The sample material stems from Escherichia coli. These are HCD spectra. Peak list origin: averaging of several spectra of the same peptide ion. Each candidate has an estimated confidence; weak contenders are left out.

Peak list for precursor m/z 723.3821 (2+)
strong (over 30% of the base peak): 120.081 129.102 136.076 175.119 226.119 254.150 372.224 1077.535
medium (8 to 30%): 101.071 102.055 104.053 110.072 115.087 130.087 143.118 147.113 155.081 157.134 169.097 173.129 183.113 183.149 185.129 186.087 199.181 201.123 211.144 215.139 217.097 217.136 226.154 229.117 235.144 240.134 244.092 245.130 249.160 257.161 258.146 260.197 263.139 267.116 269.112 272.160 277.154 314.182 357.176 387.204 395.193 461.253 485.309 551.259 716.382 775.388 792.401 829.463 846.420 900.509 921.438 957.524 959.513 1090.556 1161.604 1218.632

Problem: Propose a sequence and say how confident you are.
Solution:
1) GGLGGFGALC[Carbamidomethyl]ALPQK - confident

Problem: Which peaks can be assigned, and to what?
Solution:
101.07 → imm(Q)
120.08 → imm(F)
129.10 → y1-H2O
130.09 → y1-NH3
147.11 → y1
257.16 → y2-H2O
258.15 → y2-NH3
372.22 → y3
485.31 → y4
716.38 → y6
829.46 → y7
900.51 → y8
957.52 → y9
1161.60 → y11
1218.63 → y12